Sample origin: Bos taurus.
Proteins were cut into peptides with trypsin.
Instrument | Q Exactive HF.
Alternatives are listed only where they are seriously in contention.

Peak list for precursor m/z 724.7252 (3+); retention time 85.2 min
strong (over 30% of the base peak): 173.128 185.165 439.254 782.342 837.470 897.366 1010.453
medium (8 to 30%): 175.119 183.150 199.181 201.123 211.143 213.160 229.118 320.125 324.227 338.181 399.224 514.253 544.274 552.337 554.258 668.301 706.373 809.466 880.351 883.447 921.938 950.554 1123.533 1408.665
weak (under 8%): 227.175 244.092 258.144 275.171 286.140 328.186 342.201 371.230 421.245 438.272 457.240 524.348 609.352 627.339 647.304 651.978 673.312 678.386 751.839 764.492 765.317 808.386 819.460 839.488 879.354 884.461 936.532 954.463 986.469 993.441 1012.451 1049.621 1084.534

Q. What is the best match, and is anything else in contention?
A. LVPLLDIGDIIIDGGNSEYR
Posterior probability: 0.99

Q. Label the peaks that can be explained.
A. 175.12: y1, 183.15: internal PL-CO, 185.17: a2, 199.18: internal LL-CO, 201.12: internal LD-CO, 211.14: internal PL, 213.16: b2, 227.18: internal LL, 229.12: internal LD, 286.14: internal DIG, 324.23: internal PLL, 338.18: y2, 342.20: internal LLD, 399.22: internal LDIG, 439.25: internal PLLD, 552.34: internal PLLDI, 554.26: y4, 668.30: y5, 764.49: b7, 765.32: y7-NH3, 782.34: y7, 879.35: y8-H2O, 880.35: y8-NH3, 897.37: y8, 936.53: b9, 993.44: y9-NH3, 1010.45: y9, 1049.62: b10, 1123.53: y10, 1408.67: y13
Apparently also in the isolation window: DGFVDIVEVLNSPLEGPDQK [z=3] - 275.17: y2, 320.13: b3, 544.27: y5, 647.30: b6, 673.31: y6, 883.45: y8